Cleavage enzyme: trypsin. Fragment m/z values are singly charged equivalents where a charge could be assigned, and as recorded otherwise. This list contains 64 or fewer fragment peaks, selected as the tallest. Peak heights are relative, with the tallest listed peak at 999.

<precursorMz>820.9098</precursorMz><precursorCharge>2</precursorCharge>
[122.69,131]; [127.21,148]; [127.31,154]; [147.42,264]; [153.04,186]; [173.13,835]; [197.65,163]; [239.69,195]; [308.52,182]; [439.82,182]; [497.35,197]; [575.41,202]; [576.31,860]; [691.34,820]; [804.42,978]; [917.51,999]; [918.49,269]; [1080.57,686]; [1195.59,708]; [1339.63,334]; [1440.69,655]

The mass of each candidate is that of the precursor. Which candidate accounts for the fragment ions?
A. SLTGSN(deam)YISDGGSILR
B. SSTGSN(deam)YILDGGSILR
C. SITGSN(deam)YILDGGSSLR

Candidate C, SITGSN(deam)YILDGGSSLR.

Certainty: 99%
Marked peaks:
mz,ion
917.51,y9
804.42,y8
576.31,y6
173.13,a2
691.34,y7
1195.59,y11
1080.57,y10
1440.69,y14
1339.63,y13